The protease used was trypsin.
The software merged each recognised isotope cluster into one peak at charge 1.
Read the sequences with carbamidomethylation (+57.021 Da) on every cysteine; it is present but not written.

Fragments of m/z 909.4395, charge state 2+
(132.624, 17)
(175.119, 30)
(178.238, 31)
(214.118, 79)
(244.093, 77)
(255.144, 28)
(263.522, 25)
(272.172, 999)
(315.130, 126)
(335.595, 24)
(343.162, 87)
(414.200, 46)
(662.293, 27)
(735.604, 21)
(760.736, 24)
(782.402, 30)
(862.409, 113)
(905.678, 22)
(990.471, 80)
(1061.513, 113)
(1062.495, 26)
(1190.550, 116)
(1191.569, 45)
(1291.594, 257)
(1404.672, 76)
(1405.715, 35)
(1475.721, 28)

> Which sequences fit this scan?
#1 VNEALTEAQSLMSGDPR | confident, 99%

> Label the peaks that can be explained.
175.12 y1 | 214.12 b2 | 244.09 internal-NE | 255.14 y2-NH3 | 272.17 y2 | 315.13 internal-NEA | 343.16 b3 | 414.20 b4 | 662.29 y6 | 862.41 y8 | 990.47 y9 | 1061.51 y10 | 1190.55 y11 | 1291.59 y12 | 1404.67 y13 | 1475.72 y14